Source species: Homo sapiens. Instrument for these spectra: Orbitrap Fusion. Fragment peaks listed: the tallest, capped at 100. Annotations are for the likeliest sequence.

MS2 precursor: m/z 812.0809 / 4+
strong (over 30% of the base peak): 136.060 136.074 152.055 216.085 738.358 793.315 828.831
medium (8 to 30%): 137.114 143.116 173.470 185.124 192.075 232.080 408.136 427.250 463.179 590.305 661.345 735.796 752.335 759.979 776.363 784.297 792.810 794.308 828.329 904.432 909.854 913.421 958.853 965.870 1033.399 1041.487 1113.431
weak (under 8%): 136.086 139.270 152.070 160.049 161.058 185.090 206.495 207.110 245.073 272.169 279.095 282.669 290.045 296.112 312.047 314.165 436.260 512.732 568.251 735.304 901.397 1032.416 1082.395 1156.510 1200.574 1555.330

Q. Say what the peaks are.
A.
136.074 → Y immonium
143.116 → a2
185.124 → y1
314.165 → y2
408.136 → internal-YDE
427.250 → y3
436.260 → b4
463.179 → internal-PSYD
512.732 → y8-NH3^2+
590.305 → y4
661.345 → y5
735.304 → y12-H3PO4^2+
735.796 → y12-H3PO4^2+ 13C
738.358 → b7
776.363 → y6
784.297 → y12^2+
792.810 → y13-H3PO4^2+
793.315 → y13-H3PO4^2+ 13C
828.329 → y14-H3PO4^2+
828.831 → y14-H3PO4^2+ 13C
904.432 → b9-H2O
909.854 → y15-H3PO4^2+
913.421 → y7
958.853 → y15^2+
1041.487 → y8
1113.431 → y18-H3PO4^2+
1156.510 → y9

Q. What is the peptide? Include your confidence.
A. GLK(+8)EGMNPSYDEYADS(ph)DEDQHDAYLER(+10) - 99%

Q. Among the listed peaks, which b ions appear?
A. b4 and b7.

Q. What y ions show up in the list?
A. y1, y2, y3, y4, y5, y6, y7, y8, y9, y12 and y15.

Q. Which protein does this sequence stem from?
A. FACT complex subunit SSRP1 (SSRP1, Q08945), residues 429 to 455.